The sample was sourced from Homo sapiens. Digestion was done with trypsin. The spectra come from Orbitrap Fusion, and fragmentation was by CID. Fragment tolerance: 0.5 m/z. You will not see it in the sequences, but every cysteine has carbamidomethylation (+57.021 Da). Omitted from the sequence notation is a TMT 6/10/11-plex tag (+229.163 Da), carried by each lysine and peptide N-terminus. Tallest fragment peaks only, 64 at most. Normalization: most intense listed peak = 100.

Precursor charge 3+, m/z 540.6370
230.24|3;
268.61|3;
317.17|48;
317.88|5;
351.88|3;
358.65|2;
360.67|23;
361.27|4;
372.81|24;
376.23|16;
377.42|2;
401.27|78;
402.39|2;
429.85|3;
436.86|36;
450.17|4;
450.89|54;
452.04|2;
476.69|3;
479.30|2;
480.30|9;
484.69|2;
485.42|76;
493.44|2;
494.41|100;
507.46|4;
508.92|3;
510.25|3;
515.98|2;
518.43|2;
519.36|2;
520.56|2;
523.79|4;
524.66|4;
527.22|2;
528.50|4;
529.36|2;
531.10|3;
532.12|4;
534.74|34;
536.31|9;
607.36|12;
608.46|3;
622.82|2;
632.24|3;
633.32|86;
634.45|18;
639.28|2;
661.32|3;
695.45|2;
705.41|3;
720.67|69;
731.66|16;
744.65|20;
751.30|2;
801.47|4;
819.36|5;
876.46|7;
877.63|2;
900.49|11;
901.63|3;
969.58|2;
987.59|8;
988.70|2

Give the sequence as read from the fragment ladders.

The precursor, m/z 540.6370 with charge state 3+, has neutral mass 1618.889 Da.

y ladder, starting at 19.018 for water plus a proton, read from the C-terminus:
y1 376.23: +357.21 = K(+229.16)
y2 536.31: +160.08 = C(+57.02)
y3 633.32: +97.01 = P
y? 819.36: +186.04 = possibly W, or A + D, or E + G, or S + V (order not shown)
y? 876.46: +57.10 = G
How far from the last y ion to MH+? 743.44 = an open gap

The b series goes from the N-terminus, and its starting value is a proton (1.007):
b? 607.36: +606.35 = an open gap
b? 801.47: +194.11 = possibly G + H, or P + P (order not shown)
b? 900.49: +99.02 = V
b? 987.59: +87.10 = S
Whole peptide (MH+, less water) minus the last b ion: 614.30 = an open gap

Across the two ladders, b 607.36 to the complement of y 876.46: 137.08 = H

Sequence with mass gaps: [606.35]HGVSPCK.

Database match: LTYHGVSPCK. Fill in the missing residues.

(+229.16)-LTY weighs 606.358, for the gap of 606.35.
The whole peptide comes to 1618.891 Da, against 1618.889 measured.

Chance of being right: 99%
Annotated peaks: 494.41 = b7(2+); 633.32 = y3; 401.27 = b5(2+); 485.42 = b7-H2O(2+); 450.89 = b6(2+); 317.17 = y3(2+); 534.74 = precursor-H2O(3+); 372.81 = b4(2+); 360.67 = y4(2+); 634.45 = y3 isotope; 376.23 = y1; 607.36 = b3; 900.49 = b6; 536.31 = y2; 987.59 = b7; 876.46 = y6; 819.36 = y5; 507.46 = y7(2+); 801.47 = b5; 268.61 = y2(2+); 608.46 = b3 isotope; 901.63 = b6 isotope; 377.42 = y1 isotope; 877.63 = y6 isotope; 988.70 = b7 isotope; 639.28 = y9(2+)